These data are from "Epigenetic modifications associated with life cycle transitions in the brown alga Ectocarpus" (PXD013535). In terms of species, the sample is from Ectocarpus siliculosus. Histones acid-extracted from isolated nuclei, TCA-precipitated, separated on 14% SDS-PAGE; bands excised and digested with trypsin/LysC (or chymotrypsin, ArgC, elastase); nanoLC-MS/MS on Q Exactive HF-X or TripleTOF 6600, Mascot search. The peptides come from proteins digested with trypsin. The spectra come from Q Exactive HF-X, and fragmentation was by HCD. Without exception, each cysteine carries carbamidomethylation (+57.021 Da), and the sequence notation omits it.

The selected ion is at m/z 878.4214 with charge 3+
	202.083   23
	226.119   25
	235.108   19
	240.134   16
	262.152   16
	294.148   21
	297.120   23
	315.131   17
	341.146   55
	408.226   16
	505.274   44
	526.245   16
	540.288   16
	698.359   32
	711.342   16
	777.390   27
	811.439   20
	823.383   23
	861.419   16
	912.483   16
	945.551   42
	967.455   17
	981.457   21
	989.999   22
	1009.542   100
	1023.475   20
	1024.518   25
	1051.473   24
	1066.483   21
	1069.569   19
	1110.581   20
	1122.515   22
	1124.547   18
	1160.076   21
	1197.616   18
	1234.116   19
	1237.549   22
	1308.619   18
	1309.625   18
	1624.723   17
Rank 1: (+42.01)-ASNPQDPDRVDQASTPTLSAFVM(+15.99)K - 0.99
Modified residues: acetylation on the N-terminus and oxidation on M23; Formula: C111H177N31O41S; Theoretical neutral mass: 2632.2439 Da; Bonds covered: 12 of 23; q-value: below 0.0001; Taxon: Ectocarpus siliculosus; Residues the ladder does not order: A1-N3, P4-D6, P7-V10, Q12-A13, S19-A20, F21-V22, M23-K24
Fragment ions: y(2) = 294.148, y(4) = 540.288, y(6) = 698.359, y(7) = 811.439, y(8) = 912.483, y(9) = 1009.542, y(9)^2 = 505.274, y(10) = 1110.581, y(11) = 1197.616, y(18)^2 = 989.999, y(21)^2 = 1160.076, b(3) = 315.131, b(10) = 1122.515, b(11) = 1237.549, b(15) = 1624.723, b(3)-H2O = 297.120, internal-SN = 202.083, internal-PQ = 226.119, internal-PQD = 341.146, internal-PDRVDQ = 711.342